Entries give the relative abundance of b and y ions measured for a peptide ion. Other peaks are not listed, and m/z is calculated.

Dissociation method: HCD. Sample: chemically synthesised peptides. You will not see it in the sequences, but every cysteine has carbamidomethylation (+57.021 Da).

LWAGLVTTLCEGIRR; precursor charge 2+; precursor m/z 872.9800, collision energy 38
175.12 100 y1 | 300.17 76 b2 | 428.23 44 b4 | 723.40 42 y13²⁺
816.44 32 y14²⁺ | 1105.58 27 y9 | 687.88 21 y12²⁺ | 1445.79 18 y13
1204.65 15 y10 | 541.31 15 b5 | 371.21 14 b3 | 501.33 14 y4
903.48 11 y7 | 602.83 10 y10²⁺ | 1374.75 9 y12 | 1570.84 9 b14
553.29 8 y9²⁺

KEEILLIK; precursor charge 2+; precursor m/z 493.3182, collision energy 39
147.11 100 y1 | 613.36 49 b5 | 260.20 45 y2 | 500.27 31 b4
373.28 23 y3 | 726.44 23 b6 | 258.14 18 b2 | 857.53 17 y7
486.36 15 y4 | 728.49 13 y6 | 387.19 11 b3 | 599.45 7 y5
839.52 2 b7

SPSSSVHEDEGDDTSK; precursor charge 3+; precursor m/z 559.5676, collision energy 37
746.81 100 y14²⁺ | 566.72 93 y10²⁺ | 185.09 70 b2 | 995.38 56 y9
335.19 55 y3 | 866.34 49 y8 | 1132.44 42 y10 | 234.14 41 y2
147.11 38 y1 | 450.22 31 y4 | 703.29 29 y13²⁺ | 751.31 27 y7
622.27 24 y6 | 659.77 16 y12²⁺ | 272.12 8 b3 | 359.16 8 b4
616.26 8 y11²⁺ | 565.25 6 y5

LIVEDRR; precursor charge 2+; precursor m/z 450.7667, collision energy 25
331.22 100 y2 | 227.18 46 b2 | 570.31 42 b5 | 337.68 31 y5²⁺
674.36 26 y5 | 175.12 24 y1 | 394.22 21 y6²⁺ | 326.24 12 b3
726.41 10 b6 | 446.25 10 y3 | 575.29 9 y4 | 455.29 7 b4
288.15 2 y4²⁺ | 787.44 2 y6

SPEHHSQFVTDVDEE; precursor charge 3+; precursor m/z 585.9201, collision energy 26
633.28 100 b11²⁺ | 740.33 68 b13²⁺ | 148.06 48 y1 | 682.82 28 b12²⁺
804.85 22 b14²⁺ | 525.24 21 b9²⁺ | 575.77 12 b10²⁺ | 1049.48 10 b9
475.71 10 b8²⁺ | 277.10 7 y2 | 950.41 4 b8 | 392.13 4 y3
803.34 4 b7 | 588.25 3 b5 | 1265.55 3 b11 | 675.28 1 b6
402.18 1 b7²⁺ | 314.13 1 b3 | 451.19 1 b4 | 1150.53 1 b10
786.33 1 y13²⁺ | 1364.62 1 b12 | 1479.65 1 b13 | 707.27 1 y6
491.20 1 y4

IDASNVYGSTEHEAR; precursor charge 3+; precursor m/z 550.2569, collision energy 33
1049.46 100 y9 | 886.40 96 y8 | 229.12 74 b2 | 525.24 56 y9²⁺
443.70 26 y8²⁺ | 768.34 25 y14²⁺ | 829.38 24 y7 | 512.26 21 y4
710.83 21 y13²⁺ | 675.31 21 y12²⁺ | 246.16 20 y2 | 574.77 20 y10²⁺
175.12 18 y1 | 742.35 17 y6 | 641.30 15 y5 | 300.16 15 b3
1148.53 10 y10 | 415.19 10 y7²⁺ | 631.79 9 y11²⁺ | 375.20 8 y3
371.68 5 y6²⁺